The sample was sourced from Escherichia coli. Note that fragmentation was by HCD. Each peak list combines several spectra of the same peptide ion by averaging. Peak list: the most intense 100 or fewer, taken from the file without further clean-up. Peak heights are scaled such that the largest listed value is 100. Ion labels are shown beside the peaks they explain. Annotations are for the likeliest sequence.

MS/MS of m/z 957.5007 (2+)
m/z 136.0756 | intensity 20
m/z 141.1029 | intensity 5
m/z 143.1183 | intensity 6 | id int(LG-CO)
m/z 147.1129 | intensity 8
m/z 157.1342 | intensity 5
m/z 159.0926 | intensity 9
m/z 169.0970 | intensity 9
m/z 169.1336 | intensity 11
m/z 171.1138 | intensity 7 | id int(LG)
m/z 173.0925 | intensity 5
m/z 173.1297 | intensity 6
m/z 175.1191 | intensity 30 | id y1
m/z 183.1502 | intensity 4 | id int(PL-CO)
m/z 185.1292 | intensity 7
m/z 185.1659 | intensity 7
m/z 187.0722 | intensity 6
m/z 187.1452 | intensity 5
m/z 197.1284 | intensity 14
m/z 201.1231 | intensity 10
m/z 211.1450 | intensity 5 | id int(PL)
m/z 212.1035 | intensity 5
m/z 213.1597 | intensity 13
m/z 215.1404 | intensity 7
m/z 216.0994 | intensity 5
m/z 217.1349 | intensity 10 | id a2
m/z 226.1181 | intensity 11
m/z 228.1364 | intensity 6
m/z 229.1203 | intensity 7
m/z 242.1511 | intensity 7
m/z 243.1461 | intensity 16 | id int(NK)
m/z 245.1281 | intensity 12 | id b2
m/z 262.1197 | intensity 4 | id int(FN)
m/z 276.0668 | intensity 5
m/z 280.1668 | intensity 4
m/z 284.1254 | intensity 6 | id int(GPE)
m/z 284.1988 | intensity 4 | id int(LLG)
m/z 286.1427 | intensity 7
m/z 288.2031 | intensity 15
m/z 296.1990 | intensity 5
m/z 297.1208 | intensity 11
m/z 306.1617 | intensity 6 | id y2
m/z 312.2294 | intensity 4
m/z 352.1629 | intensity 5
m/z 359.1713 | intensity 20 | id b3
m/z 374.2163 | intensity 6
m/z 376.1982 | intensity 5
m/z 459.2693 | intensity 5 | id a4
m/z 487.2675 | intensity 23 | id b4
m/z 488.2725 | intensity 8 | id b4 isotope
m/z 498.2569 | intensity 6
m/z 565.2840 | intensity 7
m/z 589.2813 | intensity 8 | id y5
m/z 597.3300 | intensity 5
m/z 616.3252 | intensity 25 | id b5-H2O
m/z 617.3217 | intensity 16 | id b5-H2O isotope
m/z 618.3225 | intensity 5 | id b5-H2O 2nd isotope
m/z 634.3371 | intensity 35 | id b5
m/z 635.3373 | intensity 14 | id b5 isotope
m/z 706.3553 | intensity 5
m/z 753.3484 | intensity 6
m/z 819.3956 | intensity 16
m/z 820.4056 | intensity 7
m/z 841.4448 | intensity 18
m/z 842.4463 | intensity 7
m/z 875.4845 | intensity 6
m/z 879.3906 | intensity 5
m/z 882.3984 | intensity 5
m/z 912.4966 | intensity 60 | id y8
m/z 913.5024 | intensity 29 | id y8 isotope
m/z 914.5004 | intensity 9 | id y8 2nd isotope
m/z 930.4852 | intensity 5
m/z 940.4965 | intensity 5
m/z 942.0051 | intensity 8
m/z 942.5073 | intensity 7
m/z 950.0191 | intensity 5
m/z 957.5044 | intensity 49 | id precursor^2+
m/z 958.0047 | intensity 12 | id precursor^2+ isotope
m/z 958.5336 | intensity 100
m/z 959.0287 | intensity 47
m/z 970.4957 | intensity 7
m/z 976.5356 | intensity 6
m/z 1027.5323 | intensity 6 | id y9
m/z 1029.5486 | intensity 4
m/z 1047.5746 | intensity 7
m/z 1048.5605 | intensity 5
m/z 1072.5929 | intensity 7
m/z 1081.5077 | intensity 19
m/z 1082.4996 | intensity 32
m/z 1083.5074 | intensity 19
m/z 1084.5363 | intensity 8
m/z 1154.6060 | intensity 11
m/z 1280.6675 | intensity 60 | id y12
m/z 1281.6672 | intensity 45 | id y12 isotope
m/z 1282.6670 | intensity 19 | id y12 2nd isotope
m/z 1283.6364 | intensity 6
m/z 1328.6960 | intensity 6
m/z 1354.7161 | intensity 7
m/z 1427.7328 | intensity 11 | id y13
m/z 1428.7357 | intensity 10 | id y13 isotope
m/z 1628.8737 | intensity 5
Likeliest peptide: PFNKFPGVDPLLGPEMR
Confidence: 99%
Also possible: nothing close
Chemical formula: C89H136N22O23S; Calculated mass: 1912.9869 Da; Bonds covered: 9 of 16; Protein match: Carbamoyl phosphate synthase large chain (carB, P00968); Taxon: Escherichia coli; Residues whose order the peaks leave open: P1-F2, P6-V8, P10-L12, G13-E15